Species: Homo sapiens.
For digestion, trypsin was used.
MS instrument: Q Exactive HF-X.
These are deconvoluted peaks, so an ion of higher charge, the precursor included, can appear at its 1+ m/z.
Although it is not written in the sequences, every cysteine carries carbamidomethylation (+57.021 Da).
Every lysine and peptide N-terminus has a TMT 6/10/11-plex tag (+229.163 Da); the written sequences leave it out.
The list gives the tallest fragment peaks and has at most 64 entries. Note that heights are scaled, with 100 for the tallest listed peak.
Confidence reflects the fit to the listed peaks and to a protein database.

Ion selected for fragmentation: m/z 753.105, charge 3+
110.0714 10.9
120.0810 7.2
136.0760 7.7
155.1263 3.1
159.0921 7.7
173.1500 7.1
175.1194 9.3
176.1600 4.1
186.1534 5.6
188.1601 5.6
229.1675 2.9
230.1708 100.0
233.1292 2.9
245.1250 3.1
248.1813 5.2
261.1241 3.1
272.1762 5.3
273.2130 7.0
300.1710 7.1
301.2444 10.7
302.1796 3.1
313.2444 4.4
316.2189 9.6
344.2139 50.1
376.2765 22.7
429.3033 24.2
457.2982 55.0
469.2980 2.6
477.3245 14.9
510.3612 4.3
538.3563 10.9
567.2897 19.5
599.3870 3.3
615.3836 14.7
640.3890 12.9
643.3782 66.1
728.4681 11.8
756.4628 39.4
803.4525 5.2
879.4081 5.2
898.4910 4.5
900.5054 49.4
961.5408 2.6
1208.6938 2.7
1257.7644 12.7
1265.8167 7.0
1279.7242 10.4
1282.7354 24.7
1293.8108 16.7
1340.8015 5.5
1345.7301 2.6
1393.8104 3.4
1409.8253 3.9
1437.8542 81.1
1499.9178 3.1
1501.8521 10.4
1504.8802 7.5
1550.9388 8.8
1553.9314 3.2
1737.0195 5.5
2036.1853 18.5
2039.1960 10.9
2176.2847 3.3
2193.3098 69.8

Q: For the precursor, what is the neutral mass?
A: The expression (m/z − 1.00728) × 3 evaluates to 2256.293 Da.

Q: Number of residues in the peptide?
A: 12 residues in total.

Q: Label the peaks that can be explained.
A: 376.28 y1, 477.32 y2, 640.39 y3, 803.45 y4, 900.51 y5, 1257.76 y6, 1501.85 y8, 344.21 b1, 457.30 b2, 643.38 b3, 756.46 b4, 1340.80 y7-CH4SO, 1437.85 y8-CH4SO, 1550.94 y9-CH4SO, 1737.02 y10-CH4SO, 1293.81 b7-CH4SO, 1553.93 b9-CH4SO, 316.22 a1, 429.30 a2, 615.38 a3, 728.47 a4, 233.13 PY-CO internal, 261.12 PY internal, 272.18 IW-CO internal, 300.17 IW internal, 136.08 immonium Y, 159.09 immonium W, 230.17 whole tag

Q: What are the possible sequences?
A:
- NIWIPM(ox)KPYYTK - 99%

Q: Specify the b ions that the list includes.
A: b1, b2, b3 and b4.

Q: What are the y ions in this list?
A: y1, y2, y3, y4, y5, y6 and y8.